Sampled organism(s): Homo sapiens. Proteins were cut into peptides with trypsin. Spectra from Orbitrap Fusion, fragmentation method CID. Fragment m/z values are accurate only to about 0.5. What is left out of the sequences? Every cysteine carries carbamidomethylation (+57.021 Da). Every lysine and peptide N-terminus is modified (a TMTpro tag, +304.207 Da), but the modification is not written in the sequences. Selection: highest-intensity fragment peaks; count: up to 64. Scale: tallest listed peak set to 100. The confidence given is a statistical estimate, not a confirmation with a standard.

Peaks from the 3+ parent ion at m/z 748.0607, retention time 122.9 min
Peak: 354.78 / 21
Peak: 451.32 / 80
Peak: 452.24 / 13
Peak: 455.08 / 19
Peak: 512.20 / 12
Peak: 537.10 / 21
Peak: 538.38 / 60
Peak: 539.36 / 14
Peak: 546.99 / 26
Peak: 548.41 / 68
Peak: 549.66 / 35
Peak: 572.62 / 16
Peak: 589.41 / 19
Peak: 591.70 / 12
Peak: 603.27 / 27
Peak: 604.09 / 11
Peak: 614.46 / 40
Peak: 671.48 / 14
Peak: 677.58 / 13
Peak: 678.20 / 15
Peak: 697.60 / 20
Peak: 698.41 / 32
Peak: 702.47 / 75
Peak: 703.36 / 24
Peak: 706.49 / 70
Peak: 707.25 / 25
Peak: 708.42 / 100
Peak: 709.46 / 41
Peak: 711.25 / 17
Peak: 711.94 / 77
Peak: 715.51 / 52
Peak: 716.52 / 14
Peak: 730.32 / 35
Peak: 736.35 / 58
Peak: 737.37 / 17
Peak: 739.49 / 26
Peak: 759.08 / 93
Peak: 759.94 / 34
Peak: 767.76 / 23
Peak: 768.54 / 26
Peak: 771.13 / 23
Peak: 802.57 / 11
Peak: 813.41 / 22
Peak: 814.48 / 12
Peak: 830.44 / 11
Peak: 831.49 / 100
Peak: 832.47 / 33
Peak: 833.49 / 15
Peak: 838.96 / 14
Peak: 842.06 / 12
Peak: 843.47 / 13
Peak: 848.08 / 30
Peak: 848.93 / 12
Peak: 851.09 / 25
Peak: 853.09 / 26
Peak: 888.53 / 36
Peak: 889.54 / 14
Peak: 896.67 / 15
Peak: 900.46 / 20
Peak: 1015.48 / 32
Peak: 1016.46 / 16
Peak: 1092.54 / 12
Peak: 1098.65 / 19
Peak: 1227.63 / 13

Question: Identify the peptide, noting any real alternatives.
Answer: GNLLEGPLEDSDCSK
Match confidence: high
Lower-ranked matches: nothing close

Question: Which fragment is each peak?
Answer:
ion	m/z
y1	451.32
y1 isotope	452.24
y2	538.38
y2 isotope	539.36
b3	589.41
b9++	614.46
y3	698.41
b4	702.47
b4 isotope	703.36
y10++	706.49
b11++	715.51
y11++	771.13
y4	813.41
b5	831.49
b5 isotope	832.47
b13++	853.09
b6	888.53
b6 isotope	889.54
b14++	896.67
y5	900.46
y6	1015.48
y6 isotope	1016.46
b8	1098.65
b9	1227.63